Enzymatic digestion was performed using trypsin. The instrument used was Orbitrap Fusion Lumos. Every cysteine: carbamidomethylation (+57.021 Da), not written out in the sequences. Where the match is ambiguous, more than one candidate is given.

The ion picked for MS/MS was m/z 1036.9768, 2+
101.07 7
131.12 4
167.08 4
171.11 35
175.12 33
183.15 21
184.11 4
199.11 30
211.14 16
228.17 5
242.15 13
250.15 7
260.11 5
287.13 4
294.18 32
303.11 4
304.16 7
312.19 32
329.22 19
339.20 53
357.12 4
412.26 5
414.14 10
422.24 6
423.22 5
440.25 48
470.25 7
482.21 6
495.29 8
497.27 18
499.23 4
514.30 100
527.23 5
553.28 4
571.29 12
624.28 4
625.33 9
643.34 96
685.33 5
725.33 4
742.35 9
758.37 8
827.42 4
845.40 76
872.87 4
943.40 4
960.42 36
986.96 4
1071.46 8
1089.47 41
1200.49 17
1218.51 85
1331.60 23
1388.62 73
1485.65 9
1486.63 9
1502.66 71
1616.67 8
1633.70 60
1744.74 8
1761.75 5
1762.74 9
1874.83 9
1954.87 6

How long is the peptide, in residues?
The peptide has 18 residues.

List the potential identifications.
TPLQMNGIEEDSDEPLER - 0.99

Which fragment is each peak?
- y4, 514.30
- y5, 643.34
- y10, 1218.51
- y7, 845.40
- y12, 1388.62
- y13, 1502.66
- y14, 1633.70
- internal PLQ, 339.20
- b4, 440.25
- y9, 1089.47
- y8, 960.42
- a2, 171.11
- y1, 175.12
- b3, 312.19
- b3-H2O, 294.18
- b2, 199.11
- y11, 1331.60
- internal PL-CO, 183.15
- y4-NH3, 497.27
- y10-H2O, 1200.49
- internal PL, 211.14
- internal LQ, 242.15
- b5, 571.29
- y15+i, 1762.74
- b7, 742.35
- y5-H2O, 625.33
- y16, 1874.83
- y15-NH3, 1744.74
- y6, 758.37
- y9-H2O, 1071.46
- y14-NH3, 1616.67
- internal PLQM, 470.25
- Q immonium, 101.07
- y2, 304.16
- b4-H2O, 422.24
- y17-NH3, 1954.87
- b4-NH3, 423.22
- a4, 412.26
- y15, 1761.75
- internal QM, 260.11
- b6, 685.33
- b5-H2O, 553.28
- b7-NH3, 725.33
- y15-NH3^2, 872.87
- y2-NH3, 287.13
- y8-NH3, 943.40
- internal MNG, 303.11

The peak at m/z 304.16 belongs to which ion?
Peak at m/z 304.16, assigned y2: the last 2 residues (ER), charge 1+.